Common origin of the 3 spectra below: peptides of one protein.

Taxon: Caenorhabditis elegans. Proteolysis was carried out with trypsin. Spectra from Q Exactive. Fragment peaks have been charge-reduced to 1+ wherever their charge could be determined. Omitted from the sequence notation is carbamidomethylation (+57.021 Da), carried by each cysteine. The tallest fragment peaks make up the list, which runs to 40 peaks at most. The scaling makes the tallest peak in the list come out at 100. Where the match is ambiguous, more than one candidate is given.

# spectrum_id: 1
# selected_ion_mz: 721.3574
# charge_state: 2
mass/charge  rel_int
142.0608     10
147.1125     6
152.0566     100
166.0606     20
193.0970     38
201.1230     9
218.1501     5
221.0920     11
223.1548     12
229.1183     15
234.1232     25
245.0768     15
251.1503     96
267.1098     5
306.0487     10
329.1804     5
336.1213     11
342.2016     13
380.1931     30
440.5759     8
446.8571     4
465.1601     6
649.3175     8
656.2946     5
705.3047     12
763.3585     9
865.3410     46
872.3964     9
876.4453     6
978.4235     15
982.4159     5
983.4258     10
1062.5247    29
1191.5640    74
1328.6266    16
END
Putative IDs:
* LHEWLNSSEQAK, probability 99%
Ions assigned: y1 147.1125, y2-NH3 201.1230, y2 218.1501, a2 223.1548, b2 251.1503, int(HE) 267.1098, y3-NH3 329.1804, b3 380.1931, y6 649.3175, y7 763.3585, y8 876.4453, y9 1062.5247, y10 1191.5640, y11 1328.6266

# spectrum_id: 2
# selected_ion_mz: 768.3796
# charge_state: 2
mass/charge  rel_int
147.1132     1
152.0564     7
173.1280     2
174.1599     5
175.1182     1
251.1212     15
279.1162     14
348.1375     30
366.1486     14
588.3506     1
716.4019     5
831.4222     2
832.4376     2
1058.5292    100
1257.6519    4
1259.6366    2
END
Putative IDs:
* MFSIPEDQQLTAR, probability 99%
Ions assigned: y1 175.1182, a2 251.1212, b2 279.1162, b3-H2O 348.1375, b3 366.1486, y5 588.3506, y6 716.4019, y7 831.4222, y11 1257.6519

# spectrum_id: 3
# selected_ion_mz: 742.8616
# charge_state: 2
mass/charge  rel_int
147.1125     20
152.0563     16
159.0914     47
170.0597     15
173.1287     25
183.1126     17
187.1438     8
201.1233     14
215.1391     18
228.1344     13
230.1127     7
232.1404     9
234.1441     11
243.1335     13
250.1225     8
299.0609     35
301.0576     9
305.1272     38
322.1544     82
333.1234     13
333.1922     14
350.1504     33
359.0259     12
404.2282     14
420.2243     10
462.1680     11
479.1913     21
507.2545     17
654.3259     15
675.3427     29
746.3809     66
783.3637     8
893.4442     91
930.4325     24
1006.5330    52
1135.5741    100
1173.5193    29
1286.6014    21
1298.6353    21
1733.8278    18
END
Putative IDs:
* WYELFANSLEGR, probability 99%
Ions assigned: imm(W) 159.0914, int(SL-CO) 173.1287, int(SL-H2O) 183.1126, int(SL) 201.1233, int(EL-CO) 215.1391, y2 232.1404, int(EL) 243.1335, a2 322.1544, b2 350.1504, b3 479.1913, y6 675.3427, y7 746.3809, y8 893.4442, y9 1006.5330, y10 1135.5741, y11 1298.6353

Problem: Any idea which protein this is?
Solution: Uncharacterized helicase C28H8.3 (C28H8.3, Q09475).